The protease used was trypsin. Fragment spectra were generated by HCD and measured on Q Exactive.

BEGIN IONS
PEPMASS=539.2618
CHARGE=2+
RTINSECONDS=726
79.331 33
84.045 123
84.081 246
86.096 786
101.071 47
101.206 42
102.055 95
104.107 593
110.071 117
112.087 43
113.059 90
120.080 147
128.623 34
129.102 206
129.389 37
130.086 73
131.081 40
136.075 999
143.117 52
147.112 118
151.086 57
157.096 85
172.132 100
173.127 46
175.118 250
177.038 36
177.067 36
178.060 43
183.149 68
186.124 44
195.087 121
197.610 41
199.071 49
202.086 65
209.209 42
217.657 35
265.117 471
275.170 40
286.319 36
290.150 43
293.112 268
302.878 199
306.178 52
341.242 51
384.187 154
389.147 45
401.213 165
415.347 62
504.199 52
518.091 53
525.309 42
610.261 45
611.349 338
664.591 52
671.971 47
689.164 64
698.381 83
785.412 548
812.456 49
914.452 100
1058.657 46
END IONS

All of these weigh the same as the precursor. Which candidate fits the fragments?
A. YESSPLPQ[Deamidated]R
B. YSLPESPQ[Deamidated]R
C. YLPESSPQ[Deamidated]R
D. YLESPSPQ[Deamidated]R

Result: A, YESSPLPQ[Deamidated]R.

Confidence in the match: high
Fragment matches:
84.045 imm E-H2O
86.096 imm L/I
102.055 imm E
112.087 imm R-NH3
136.075 imm Y
175.118 y1
265.117 a2
293.112 b2
306.178 y5++
384.187 y3-NH3
401.213 y3
611.349 y5
698.381 y6
785.412 y7
914.452 y8